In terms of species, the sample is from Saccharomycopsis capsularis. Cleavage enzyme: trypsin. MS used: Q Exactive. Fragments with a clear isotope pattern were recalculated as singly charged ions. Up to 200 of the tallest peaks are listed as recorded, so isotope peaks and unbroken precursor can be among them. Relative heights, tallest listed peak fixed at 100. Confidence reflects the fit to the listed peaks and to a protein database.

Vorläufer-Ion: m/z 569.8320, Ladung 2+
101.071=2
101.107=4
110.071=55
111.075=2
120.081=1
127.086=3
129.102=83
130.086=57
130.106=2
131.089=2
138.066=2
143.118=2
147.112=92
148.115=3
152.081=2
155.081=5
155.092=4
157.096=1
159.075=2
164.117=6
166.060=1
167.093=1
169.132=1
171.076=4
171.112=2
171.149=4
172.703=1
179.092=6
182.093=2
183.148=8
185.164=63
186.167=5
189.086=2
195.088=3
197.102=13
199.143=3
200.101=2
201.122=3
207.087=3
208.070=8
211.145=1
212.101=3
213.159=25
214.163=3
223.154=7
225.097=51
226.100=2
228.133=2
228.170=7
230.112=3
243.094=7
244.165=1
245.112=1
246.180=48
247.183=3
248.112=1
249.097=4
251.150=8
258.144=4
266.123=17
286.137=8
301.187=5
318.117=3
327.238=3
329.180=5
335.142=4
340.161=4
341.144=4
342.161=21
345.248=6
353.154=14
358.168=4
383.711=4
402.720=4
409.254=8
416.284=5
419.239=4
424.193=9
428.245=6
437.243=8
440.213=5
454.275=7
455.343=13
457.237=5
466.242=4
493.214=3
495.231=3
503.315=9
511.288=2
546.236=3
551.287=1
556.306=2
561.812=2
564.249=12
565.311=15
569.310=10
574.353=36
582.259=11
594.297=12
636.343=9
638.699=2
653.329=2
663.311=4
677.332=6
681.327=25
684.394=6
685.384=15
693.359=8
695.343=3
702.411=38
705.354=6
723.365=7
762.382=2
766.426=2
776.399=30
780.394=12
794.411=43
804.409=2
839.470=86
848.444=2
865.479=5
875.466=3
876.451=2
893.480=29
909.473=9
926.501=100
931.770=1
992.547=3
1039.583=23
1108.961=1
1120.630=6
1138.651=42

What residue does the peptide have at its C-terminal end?
Lysine, written K.

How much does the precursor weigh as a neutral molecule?
In daltons, 1137.649, from (m/z − 1.00728) × 2.

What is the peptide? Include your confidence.
VLSHQASAVVK
Probability correct: 99%

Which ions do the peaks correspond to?
Imm-Q = 101.071, Imm-K = 101.107, Imm-H = 110.071, Imm-H M+1 = 111.075, y1-H2O+ = 129.102, y1-NH3+ = 130.086, y1-H2O+ M+1 = 130.106, y1-NH3+ M+1 = 131.089, internal-AV-CO = 143.118, y1+ = 147.112, y1+ M+1 = 148.115, internal-AS = 159.075, internal-AV = 171.112, internal-VV-CO = 171.149, a2+ = 185.164, a2+ M+1 = 186.167, internal-SH-CO = 197.102, internal-VV = 199.143, internal-QA = 200.101, internal-LS = 201.122, internal-SH-H2O = 207.087, internal-ASA-H2O = 212.101, b2+ = 213.159, b2+ M+1 = 214.163, internal-SH = 225.097, internal-SH M+1 = 226.100, y2-H2O+ = 228.170, internal-ASA = 230.112, y2+ = 246.180, y2+ M+1 = 247.183, internal-SAV = 258.144, internal-HQ = 266.123, y3-H2O+ = 327.238, internal-ASAV = 329.180, internal-SHQ-H2O = 335.142, y3+ = 345.248, internal-SHQ = 353.154, internal-QASA = 358.168, y4+ = 416.284, b4-H2O+ = 419.239, internal-SHQA = 424.193, internal-LSHQ = 466.242, y5+ = 503.315, y10-H2O++ = 511.288, b5+ = 565.311, y6+ = 574.353, b6+ = 636.343, y7-H2O+ = 684.394, y7-NH3+ = 685.384, y7+ = 702.411, b8-H2O+ = 776.399, b8+ = 794.411, y8+ = 839.470, a9+ = 865.479, b9-H2O+ = 875.466, b9-NH3+ = 876.451, b9+ = 893.480, y9-NH3+ = 909.473, y9+ = 926.501, b10+ = 992.547, y10+ = 1039.583, parent+ = 1138.651

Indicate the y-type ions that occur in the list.
y1, y2, y3, y4, y5, y6, y7, y8, y9 and y10.